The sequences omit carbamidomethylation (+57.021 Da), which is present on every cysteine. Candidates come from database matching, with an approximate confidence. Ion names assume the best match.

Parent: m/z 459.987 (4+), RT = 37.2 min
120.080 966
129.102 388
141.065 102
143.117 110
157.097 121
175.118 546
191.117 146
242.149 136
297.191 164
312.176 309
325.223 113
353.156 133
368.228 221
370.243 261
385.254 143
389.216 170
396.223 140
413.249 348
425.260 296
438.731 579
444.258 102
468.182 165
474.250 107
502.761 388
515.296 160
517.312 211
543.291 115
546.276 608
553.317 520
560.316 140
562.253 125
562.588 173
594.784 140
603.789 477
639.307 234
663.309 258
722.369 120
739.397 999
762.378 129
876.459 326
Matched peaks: y1 = 175.118; y2 = 312.176; y3 = 425.260; y4 = 553.317; y5 = 739.397; y6 = 876.459; y6^2 = 438.731; y7^2 = 474.250; y8^2 = 502.761; y9^2 = 546.276; y10^2 = 603.789; y11^2 = 639.307; b4 = 413.249; b5 = 560.316; y5-NH3 = 722.369; y10-H2O^2 = 594.784; b4-NH3 = 396.223; b5-NH3 = 543.291; a4 = 385.254; int. QL = 242.149; int. SGAH = 353.156; int. GIAF = 389.216; imm. F = 120.080
Interpretation: (carb)-KGIAFADSGAHWQLHR (high)
Mods: carbamylation on the N-terminus | Formula: C82H121N27O22 | Calculated monoisotopic mass: 1835.9179 Da | Backbone bonds with an ion: 12 of 15 | Protein match: Steroid 17-alpha-hydroxylase/17,20 lyase (CYP17A1, P05093) | Protein positions: 110-125 | Taxon: Homo sapiens | Observed mass: 1835.919 Da | Order not fixed by the main ion series: K1-A4

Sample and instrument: Sample source (organism): Homo sapiens. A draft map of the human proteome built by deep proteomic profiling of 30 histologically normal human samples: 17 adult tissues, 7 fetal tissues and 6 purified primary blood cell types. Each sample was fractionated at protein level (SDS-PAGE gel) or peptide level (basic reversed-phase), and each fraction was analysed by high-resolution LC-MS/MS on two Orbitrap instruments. Sample details: clinical group: histologically normal; time: fetal; material: testis; extract: basic reversed-phase peptide fractionation; method: basic reversed-phase fractionation, LTQ Orbitrap Elite; fraction: 29. The peptides result from digestion with trypsin. Fragmentation by HCD.